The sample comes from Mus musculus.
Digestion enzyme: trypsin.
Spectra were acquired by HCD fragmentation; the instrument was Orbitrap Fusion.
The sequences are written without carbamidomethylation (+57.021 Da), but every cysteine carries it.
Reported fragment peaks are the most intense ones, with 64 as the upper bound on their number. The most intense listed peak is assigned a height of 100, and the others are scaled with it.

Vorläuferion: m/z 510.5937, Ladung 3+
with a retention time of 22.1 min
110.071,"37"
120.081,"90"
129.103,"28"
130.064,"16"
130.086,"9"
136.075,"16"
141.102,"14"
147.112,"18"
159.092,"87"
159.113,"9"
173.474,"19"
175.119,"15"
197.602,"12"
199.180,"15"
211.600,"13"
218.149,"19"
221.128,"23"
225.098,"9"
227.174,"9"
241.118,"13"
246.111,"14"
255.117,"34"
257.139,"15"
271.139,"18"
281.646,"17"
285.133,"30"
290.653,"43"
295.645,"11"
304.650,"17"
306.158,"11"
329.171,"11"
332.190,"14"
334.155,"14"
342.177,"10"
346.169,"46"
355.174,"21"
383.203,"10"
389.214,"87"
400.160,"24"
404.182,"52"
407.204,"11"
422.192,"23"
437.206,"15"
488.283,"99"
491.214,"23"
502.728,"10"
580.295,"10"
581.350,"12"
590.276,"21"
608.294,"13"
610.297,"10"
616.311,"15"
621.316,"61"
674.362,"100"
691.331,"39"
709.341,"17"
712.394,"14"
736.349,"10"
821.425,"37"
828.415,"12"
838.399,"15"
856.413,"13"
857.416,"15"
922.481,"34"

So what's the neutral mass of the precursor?
The value is 1528.759 Da, the product of (m/z − 1.00728) and 3.

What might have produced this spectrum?
HFHSVTFWVGNAK, probability 99%

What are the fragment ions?
110.071 -> H immonium, 120.081 -> F immonium, 129.103 -> y_1-H2O, 130.086 -> y_1-NH3, 147.112 -> y_1, 159.092 -> W immonium, 211.600 -> b_3++, 218.149 -> y_2, 225.098 -> HS internal, 246.111 -> b_4-H2O++, 255.117 -> b_4++, 257.139 -> a_2, 271.139 -> VGN internal, 285.133 -> b_2, 295.645 -> b_5-H2O++, 304.650 -> b_5++, 306.158 -> FW-CO internal, 329.171 -> y_6-NH3++, 332.190 -> y_3, 334.155 -> FW internal, 342.177 -> VGNA internal, 346.169 -> b_6-H2O++, 355.174 -> b_6++, 389.214 -> y_4, 404.182 -> b_3-H2O, 422.192 -> b_3, 488.283 -> y_5, 491.214 -> b_4-H2O, 580.295 -> a_5, 590.276 -> b_5-H2O, 608.294 -> b_5, 674.362 -> y_6, 691.331 -> b_6-H2O, 709.341 -> b_6, 821.425 -> y_7, 828.415 -> a_7, 838.399 -> b_7-H2O, 856.413 -> b_7, 922.481 -> y_8

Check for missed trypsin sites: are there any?
No missed cleavages.

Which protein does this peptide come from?
4-hydroxyphenylpyruvate dioxygenase (Hpd, P49429), residues 18 to 30.